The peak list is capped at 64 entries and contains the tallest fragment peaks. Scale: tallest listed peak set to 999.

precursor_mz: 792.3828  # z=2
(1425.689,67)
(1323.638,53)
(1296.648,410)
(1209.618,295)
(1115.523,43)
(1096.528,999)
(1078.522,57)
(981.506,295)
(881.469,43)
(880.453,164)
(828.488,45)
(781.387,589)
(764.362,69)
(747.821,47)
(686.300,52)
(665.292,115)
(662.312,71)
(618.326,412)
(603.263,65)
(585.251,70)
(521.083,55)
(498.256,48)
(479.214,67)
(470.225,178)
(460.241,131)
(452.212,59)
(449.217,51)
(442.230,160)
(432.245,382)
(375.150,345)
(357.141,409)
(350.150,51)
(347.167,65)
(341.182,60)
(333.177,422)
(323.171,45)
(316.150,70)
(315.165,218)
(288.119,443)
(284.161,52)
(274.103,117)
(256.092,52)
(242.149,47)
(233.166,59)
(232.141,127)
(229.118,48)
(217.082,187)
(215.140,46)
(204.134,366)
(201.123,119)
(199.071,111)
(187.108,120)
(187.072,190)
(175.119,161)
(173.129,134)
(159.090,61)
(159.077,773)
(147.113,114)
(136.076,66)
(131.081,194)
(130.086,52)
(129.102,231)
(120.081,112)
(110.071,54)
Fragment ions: y(1) at 147.113, y(2) at 204.134, y(3) at 333.177, y(4) at 432.245, y(5) at 618.326, y(6) at 781.387, y(7) at 880.453, y(8) at 981.506, y(9) at 1096.528, y(10) at 1209.618, y(11) at 1296.648, y(12) at 1425.689, b(2) at 159.077, b(3) at 288.119, b(4) at 375.150, b(6) at 603.263, y(1)-H2O at 129.102, y(1)-NH3 at 130.086, y(2)-NH3 at 187.108, y(3)-H2O at 315.165, y(3)-NH3 at 316.150, y(6)-NH3 at 764.362, y(9)-H2O at 1078.522, b(4)-H2O at 357.141, b(5)-H2O at 470.225, b(6)-H2O at 585.251, b(7)-H2O at 686.300, a(2) at 131.081, SI-CO internal at 173.129, GE internal at 187.072, ES-H2O internal at 199.071, SI internal at 201.123, ES internal at 217.082, ID internal at 229.118, GES-H2O internal at 256.092, GES internal at 274.103, YW internal at 350.150, VYW internal at 449.217, DTVY internal at 479.214, imm. Y at 136.076, imm. W at 159.090
Call: TGESIDTVYWVEGK [0.99]
Molecular formula: C71H106N16O25
Monoisotopic mass: 1582.7515 Da
Precursor error: -0.3 ppm
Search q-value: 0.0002
Measured neutral mass: 1582.751 Da
Order not shown by the fragments: T1-G2

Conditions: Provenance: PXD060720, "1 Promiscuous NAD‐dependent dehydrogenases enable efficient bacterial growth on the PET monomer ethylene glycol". Sample from Paracoccus denitrificans SD1. Experimental condition: material: cells. enzyme=trypsin. Measured on Orbitrap Exploris 480 (HCD).